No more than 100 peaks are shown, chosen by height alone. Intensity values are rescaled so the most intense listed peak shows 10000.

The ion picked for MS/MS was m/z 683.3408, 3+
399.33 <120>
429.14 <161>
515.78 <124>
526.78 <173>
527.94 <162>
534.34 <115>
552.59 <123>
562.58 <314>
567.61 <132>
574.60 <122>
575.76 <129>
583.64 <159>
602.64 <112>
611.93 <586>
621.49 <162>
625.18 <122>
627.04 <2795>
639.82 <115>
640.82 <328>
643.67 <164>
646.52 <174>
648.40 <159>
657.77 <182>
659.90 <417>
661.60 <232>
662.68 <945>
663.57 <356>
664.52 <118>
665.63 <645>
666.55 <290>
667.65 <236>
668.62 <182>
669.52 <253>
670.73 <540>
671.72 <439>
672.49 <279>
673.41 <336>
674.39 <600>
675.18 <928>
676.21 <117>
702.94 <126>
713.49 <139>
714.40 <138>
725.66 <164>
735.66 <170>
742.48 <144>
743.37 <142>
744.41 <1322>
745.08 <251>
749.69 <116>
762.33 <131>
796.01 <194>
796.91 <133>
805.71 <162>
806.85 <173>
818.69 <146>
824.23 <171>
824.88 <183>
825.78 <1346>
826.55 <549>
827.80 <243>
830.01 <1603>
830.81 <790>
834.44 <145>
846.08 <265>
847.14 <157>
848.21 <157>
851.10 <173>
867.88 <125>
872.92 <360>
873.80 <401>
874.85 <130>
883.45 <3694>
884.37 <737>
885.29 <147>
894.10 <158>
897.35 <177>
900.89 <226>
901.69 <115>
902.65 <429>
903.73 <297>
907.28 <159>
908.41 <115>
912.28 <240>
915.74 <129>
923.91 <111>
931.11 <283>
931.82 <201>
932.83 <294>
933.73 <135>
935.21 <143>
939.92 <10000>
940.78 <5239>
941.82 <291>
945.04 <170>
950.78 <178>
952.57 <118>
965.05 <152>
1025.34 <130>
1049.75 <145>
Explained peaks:
627.04	y10 2+
662.68	y11 2+ +A
939.92	y15 2+
675.18	b12-H2O 2+
825.78	y13 2+ or b14-H2O 2+
Best match: AVLDYYASLWNANWPHK
Confidence: 90%
Formula: C98H134N24O25
Calculated monoisotopic mass: 2046.9952 Da
Mass error: +2.6 ppm
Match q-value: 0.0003
Order taken from the database: A1-V2, L3-Y6, S8-K17

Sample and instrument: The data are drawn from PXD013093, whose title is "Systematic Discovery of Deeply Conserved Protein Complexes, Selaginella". Derived from Selaginella moellendorffii. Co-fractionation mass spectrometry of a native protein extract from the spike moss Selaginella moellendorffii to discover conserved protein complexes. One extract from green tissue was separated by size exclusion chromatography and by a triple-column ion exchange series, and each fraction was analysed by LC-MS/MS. The sample: run type: fraction series; material: green tissue; extract: native protein extract, size exclusion chromatography; fraction: SEC fraction 04. Digestion was done with trypsin. Source instrument: Orbitrap Fusion Lumos. Fragment m/z values are accurate only to about 0.5.